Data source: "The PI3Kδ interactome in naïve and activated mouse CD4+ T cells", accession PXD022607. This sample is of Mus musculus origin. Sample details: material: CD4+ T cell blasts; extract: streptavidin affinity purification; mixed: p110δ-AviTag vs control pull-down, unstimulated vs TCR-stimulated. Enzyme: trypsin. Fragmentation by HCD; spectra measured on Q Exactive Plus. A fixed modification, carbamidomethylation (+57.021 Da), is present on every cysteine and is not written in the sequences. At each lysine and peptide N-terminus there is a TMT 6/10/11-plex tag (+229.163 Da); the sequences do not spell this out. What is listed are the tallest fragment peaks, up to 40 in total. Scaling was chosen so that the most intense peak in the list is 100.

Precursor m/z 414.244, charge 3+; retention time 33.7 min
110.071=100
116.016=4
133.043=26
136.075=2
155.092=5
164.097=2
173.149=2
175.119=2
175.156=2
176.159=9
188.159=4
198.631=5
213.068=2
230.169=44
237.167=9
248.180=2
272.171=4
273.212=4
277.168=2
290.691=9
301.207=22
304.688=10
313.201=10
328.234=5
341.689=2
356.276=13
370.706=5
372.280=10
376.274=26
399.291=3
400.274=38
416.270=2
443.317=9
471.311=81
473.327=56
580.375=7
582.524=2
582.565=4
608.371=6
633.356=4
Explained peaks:
376.274: y1 +K
473.327: y2 +P
237.167: y2(2+)
633.356: y3 +C
301.207: b1 +A
400.274: b2 +V
471.311: b3 +A
608.371: b4 +H
304.688: b4(2+)
273.212: a1
372.280: a2
443.317: a3
580.375: a4
110.071: Imm-H
133.043: Imm-C(cam)
230.169: cleaved tag
Potential peptides:
1. AVAHCPK (prob. 99%)
Bond coverage: 6 of 6
Source protein: Pre-mRNA-processing factor 6 (Prpf6, Q91YR7)
Location: 600-606